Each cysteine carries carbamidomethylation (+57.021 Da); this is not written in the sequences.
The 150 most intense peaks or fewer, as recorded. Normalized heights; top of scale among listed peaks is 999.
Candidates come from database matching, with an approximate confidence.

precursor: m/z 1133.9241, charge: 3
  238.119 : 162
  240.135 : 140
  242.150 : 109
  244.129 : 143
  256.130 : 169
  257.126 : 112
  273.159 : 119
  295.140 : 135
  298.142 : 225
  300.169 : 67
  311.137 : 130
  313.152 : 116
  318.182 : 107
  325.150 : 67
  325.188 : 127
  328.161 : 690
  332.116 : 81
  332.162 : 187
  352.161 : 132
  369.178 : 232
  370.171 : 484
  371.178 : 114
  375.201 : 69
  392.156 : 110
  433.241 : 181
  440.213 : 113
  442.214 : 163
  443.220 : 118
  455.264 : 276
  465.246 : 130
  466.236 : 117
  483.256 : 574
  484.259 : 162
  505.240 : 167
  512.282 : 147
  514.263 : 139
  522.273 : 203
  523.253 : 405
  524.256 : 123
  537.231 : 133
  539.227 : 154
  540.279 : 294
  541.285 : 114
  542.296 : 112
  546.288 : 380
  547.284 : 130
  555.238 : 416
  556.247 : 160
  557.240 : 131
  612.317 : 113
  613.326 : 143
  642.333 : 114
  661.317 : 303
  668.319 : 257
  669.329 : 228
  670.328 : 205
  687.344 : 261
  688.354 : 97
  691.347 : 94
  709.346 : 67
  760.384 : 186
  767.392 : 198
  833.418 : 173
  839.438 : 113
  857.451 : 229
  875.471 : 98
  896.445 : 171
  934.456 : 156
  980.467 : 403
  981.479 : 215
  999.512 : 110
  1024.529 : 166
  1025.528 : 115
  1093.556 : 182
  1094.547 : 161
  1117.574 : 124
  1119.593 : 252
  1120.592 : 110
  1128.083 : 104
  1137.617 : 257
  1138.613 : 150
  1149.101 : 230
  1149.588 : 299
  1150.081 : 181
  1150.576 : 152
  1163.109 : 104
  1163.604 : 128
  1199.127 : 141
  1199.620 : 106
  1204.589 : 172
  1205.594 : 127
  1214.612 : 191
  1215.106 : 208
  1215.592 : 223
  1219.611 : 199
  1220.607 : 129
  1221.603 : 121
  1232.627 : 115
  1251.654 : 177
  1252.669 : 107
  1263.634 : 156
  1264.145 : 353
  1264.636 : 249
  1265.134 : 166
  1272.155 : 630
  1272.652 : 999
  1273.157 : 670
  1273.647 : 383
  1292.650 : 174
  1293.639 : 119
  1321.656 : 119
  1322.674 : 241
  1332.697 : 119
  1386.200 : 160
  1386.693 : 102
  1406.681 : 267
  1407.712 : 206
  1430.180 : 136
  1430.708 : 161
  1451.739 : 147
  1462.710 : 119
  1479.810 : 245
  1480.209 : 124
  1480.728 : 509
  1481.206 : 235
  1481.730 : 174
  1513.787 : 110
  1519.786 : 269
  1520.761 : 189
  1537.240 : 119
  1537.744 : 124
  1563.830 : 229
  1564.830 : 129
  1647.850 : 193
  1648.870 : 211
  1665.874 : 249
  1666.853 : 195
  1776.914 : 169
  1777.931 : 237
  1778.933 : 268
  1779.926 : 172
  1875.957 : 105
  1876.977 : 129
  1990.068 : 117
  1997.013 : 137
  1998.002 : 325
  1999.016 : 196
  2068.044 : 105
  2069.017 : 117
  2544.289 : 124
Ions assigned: none
Top candidate: no reliable match
Precursor neutral mass: 3398.750 Da

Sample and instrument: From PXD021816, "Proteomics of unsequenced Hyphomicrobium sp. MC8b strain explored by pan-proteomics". Derived from Hyphomicrobium sp. MC8b. The proteins underwent trypsin digestion. Which instrument? Q Exactive HF.